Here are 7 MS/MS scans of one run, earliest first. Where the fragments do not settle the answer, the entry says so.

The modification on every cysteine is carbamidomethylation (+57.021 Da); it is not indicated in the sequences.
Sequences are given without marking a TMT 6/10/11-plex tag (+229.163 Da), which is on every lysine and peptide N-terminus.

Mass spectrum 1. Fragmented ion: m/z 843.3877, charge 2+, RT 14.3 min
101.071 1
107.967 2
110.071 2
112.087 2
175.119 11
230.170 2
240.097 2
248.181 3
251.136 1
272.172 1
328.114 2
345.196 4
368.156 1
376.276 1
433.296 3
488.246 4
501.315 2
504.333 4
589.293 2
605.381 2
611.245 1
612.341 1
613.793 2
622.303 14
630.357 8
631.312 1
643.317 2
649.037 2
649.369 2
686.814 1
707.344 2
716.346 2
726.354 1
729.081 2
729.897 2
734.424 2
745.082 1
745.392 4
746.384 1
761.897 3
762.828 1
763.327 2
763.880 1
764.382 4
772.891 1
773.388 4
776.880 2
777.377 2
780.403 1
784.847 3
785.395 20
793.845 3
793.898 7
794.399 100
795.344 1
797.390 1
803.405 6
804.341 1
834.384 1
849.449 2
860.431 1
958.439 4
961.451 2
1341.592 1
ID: DGS[Phospho]RTDDEVVQR
Confidence in the match: 0.90
Not ruled out: DGSRT[Phospho]DDEVVQR 0.05
Too few site-determining ions to place the modification firmly.
Mods: phosphorylation on S3 | Error: -0.7 ppm
Fragment ions (top candidate): 101.071: immonium Q; 112.087: immonium R-NH3; 175.119: y1; 230.170: intact tag; 345.196: b1; 501.315: y4; 612.341: y5-H2O; 622.303: y11-H3PO4++; 630.357: y5; 643.317: b10-H3PO4++; 707.344: b11-H3PO4++; 745.392: y6; 794.399: parent-H3PO4++; 834.384: parent-H2O++; 958.439: b7-H3PO4; 961.451: y8; 1341.592: y11

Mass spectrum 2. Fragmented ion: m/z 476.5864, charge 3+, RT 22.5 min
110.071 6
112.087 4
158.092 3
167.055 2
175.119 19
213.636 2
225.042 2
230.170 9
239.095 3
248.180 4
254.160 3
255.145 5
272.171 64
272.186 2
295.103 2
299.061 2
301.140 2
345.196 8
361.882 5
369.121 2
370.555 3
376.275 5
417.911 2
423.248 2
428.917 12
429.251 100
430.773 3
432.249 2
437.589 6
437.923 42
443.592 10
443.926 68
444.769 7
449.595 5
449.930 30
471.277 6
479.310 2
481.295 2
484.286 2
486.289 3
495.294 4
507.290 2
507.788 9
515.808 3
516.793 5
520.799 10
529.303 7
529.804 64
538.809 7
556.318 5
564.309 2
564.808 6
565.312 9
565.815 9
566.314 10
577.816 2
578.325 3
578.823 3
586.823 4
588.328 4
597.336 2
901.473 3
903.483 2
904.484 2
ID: DWKTS[Phospho]PR
Confidence in the match: 0.98
Mods: phosphorylation on S5 | Error: -0.1 ppm
Fragment ions: 112.087: immonium R-NH3; 158.092: y1-NH3; 175.119: y1; 230.170: intact tag; 254.160: y2-H2O; 255.145: y2-NH3; 272.171: y2; 345.196: b1; 443.926: parent-H3PO4+++; 444.769: b3++; 486.289: b4-H2O++; 495.294: b4++; 529.804: b5-H3PO4++; 578.325: b6-H3PO4++; 578.823: b6-H3PO4++ 13C

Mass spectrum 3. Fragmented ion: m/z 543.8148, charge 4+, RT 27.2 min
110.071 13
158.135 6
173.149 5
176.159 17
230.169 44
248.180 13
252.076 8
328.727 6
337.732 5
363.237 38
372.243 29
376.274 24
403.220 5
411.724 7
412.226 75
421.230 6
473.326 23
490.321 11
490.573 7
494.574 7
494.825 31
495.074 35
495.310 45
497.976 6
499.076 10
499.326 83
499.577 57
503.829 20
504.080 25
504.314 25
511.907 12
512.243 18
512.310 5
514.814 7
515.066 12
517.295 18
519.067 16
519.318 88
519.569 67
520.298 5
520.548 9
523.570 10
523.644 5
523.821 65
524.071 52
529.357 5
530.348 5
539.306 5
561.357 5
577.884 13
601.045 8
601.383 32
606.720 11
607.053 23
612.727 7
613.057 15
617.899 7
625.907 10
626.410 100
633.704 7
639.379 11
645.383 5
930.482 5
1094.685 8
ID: S[Phospho]KS[Phospho]PPKVPQK
Confidence in the match: 0.98
Mods: phosphorylation on S1 and phosphorylation on S3 | Error: +0.4 ppm
Fragment ions: 230.169: intact tag; 328.727: b2-H3PO4++; 376.274: y1; 412.226: b3-H3PO4++; 519.318: parent-H3PO4++++; 519.569: parent-H3PO4++++ 13C; 529.357: y5++; 539.306: parent-H2O++++; 577.884: y6++; 601.383: y3; 617.899: y7-NH3++; 626.410: y7++

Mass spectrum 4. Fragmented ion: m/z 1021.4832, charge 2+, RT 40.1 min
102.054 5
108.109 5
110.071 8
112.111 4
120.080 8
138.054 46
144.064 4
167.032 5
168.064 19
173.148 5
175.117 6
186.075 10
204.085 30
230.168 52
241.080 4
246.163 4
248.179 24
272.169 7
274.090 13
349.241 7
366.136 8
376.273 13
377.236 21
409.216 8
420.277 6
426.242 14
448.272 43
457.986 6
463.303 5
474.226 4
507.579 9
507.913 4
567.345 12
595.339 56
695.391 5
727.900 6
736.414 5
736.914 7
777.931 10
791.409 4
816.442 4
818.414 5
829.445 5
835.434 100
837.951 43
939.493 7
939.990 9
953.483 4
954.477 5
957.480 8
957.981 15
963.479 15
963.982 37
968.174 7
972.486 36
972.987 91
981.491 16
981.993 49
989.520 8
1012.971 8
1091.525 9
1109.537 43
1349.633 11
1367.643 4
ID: FAFPSSSSS[Phospho]PPNTPGPR
Confidence in the match: 0.70
Not ruled out: FAFPSSSS[Phospho]SPPNTPGPR 0.20
Too few site-determining ions to place the modification firmly.
Fragment ions (top candidate): 120.080: immonium F; 175.117: y1; 230.168: intact tag; 272.169: y2; 349.241: a1; 377.236: b1; 409.216: y4-NH3; 420.277: a2; 426.242: y4; 448.272: b2; 567.345: a3; 595.339: b3; 818.414: y8-NH3; 835.434: y8; 953.483: b7; 972.486: parent-H3PO4++; 1109.537: b9-H3PO4; 1349.633: y14-H3PO4

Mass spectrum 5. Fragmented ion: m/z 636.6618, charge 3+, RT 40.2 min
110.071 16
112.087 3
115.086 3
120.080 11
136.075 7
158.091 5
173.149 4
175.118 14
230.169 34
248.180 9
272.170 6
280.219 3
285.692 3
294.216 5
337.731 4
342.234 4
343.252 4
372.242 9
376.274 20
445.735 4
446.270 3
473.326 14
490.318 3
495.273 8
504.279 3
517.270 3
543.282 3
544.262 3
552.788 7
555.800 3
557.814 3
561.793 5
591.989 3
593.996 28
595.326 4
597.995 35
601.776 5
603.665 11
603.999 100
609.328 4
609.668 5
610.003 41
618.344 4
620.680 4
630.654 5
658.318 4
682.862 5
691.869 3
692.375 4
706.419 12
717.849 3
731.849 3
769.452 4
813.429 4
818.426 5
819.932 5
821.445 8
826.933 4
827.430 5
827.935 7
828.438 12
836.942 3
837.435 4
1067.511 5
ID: KSS[Phospho]MDDLFITGR
Confidence in the match: 0.95
Mods: phosphorylation on S3 | Error: +0.3 ppm
Fragment ions: 112.087: immonium R-NH3; 120.080: immonium F; 158.091: y1-NH3; 175.118: y1; 230.169: intact tag; 294.216: b1++; 337.731: b2++; 372.242: b3-H3PO4++; 446.270: y4; 495.273: b5-H3PO4++; 544.262: b5++; 552.788: b6-H3PO4++; 601.776: b6++; 603.999: parent-H3PO4+++; 609.328: b7-H3PO4++; 630.654: parent-H2O+++; 658.318: b7++; 682.862: b8-H3PO4++; 706.419: y6; 731.849: b8++; 821.445: y7; 1067.511: y9

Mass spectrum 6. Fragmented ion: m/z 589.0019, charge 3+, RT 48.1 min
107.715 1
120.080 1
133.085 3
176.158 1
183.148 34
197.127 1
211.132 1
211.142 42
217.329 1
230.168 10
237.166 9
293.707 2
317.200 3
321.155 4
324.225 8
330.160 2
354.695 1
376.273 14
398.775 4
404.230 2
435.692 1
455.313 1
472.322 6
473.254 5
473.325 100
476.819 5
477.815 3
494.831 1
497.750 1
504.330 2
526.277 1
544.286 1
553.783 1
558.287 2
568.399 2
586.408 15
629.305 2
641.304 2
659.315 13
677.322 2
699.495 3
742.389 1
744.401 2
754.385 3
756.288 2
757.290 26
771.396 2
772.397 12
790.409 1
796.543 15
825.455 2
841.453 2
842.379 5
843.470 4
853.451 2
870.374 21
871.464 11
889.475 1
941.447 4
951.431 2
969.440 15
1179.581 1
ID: SSS[Phospho]ADLVPLLPK
Confidence in the match: 0.95
Mods: phosphorylation on S3 | Error: -0.1 ppm
Fragment ions: 183.148: internal PL-CO; 197.127: internal VP; 211.142: internal PL; 230.168: intact tag; 237.166: y2++; 293.707: y3++; 317.200: b1; 324.225: internal PLL; 376.273: y1; 398.775: y5++; 404.230: b2; 455.313: y2-H2O; 473.254: b3-H3PO4; 473.325: y2; 544.286: b4-H3PO4; 568.399: y3-H2O; 586.408: y3; 659.315: b5-H3PO4; 699.495: y4; 757.290: b5; 772.397: b6-H3PO4; 796.543: y5; 842.379: a6; 870.374: b6; 871.464: b7-H3PO4; 941.447: a7; 951.431: b7-H2O; 969.440: b7; 1179.581: b9

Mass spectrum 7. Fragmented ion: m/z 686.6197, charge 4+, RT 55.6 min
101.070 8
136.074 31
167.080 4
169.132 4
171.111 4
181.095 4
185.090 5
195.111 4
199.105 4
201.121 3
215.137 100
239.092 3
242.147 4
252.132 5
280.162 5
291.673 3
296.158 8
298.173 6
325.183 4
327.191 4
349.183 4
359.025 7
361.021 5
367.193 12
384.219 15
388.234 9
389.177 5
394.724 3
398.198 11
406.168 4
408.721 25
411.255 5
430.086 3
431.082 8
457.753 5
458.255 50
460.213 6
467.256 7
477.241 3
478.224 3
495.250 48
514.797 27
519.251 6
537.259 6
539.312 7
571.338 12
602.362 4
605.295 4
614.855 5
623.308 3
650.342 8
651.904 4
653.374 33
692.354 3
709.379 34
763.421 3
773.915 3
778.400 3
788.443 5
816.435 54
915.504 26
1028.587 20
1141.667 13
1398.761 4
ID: ASPPAYVLLSST[Phospho]PSLLQPPTAQPV
Confidence in the match: 0.45
Not ruled out: ASPPAYVLLSS[Phospho]TPSLLQPPTAQPV 0.25; ASPPAYVLLSSTPS[Phospho]LLQPPTAQPV 0.20; none of these 0.10
Too few site-determining ions to place the modification firmly.
Fragment ions (top candidate): 101.070: immonium Q; 136.074: immonium Y; 167.080: internal SP-H2O; 171.111: internal PT-CO; 181.095: internal PT-H2O; 185.090: internal SP; 195.111: internal PP; 199.105: internal PT; 201.121: internal LS; 215.137: y2; 242.147: internal LQ; 280.162: internal PSL-H2O; 296.158: internal PPT; 298.173: internal PSL; 325.183: y3-H2O; 367.193: internal PPTA; 388.234: b2; 398.198: internal PTAQ; 411.255: internal PSLL; 495.250: internal PPTAQ; 539.312: internal PSLLQ; 653.374: b5; 692.354: y7-NH3; 709.379: y7; 788.443: a6; 816.435: b6; 915.504: b7; 1028.587: b8; 1141.667: b9; 1398.761: b12-H3PO4

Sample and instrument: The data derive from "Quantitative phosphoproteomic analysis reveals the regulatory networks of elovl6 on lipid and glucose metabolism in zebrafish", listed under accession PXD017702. Sample source (organism): Danio rerio. Conditions of this sample: material: liver; extract: IMAC phosphopeptide enrichment; tmt mix: wild type and elovl6 knockout livers. The proteins were cleaved with trypsin. Instrument = Q Exactive Plus; fragmentation = HCD.